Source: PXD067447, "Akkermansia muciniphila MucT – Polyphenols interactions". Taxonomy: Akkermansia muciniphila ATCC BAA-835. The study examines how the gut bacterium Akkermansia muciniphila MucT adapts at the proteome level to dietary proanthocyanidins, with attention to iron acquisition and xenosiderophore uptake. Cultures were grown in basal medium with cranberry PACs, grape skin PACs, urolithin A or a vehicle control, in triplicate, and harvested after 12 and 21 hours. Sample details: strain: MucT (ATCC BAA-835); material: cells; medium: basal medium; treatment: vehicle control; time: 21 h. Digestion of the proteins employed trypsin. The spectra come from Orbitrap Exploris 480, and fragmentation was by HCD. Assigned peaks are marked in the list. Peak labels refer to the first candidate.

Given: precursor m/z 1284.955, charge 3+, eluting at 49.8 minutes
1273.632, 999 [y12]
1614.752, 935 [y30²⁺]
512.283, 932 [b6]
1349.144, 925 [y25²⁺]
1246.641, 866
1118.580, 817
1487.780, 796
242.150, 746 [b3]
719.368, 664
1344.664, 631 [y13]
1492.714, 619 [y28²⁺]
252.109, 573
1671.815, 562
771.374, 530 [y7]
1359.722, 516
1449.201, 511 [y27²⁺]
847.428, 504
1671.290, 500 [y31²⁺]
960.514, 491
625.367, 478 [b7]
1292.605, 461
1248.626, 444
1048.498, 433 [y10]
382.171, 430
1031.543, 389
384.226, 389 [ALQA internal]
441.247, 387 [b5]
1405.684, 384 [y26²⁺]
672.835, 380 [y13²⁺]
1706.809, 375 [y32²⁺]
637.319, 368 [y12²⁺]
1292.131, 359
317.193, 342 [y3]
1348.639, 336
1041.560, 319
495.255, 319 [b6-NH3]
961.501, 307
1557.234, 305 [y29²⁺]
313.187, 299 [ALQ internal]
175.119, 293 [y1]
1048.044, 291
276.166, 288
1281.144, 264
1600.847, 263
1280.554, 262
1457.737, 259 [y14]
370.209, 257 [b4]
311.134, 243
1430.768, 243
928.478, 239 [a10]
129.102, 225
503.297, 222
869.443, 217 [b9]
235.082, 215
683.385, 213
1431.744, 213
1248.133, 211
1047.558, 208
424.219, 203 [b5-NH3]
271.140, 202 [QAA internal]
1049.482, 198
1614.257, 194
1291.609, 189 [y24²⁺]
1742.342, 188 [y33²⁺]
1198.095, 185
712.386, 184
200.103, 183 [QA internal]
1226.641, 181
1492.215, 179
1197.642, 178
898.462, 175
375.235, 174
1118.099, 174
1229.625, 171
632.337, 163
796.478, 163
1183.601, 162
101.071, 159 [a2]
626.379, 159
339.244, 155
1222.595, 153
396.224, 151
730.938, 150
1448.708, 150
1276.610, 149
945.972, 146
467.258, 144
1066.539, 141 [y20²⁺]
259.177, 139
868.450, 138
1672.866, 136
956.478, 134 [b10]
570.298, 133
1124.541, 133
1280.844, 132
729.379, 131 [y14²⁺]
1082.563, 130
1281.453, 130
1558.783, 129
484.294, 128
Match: GALQAAIDESSIN(deam)STFDELSDMVIAPKGGYPNQDAAR
ID confidence: 0.55
Alternative assignments: GALQAAIDESSINSTFDELSDMVIAPKGGYPNQDAAR selected as M+1, probability 0.30
Deamidation and a 13C precursor both add about 1 Da.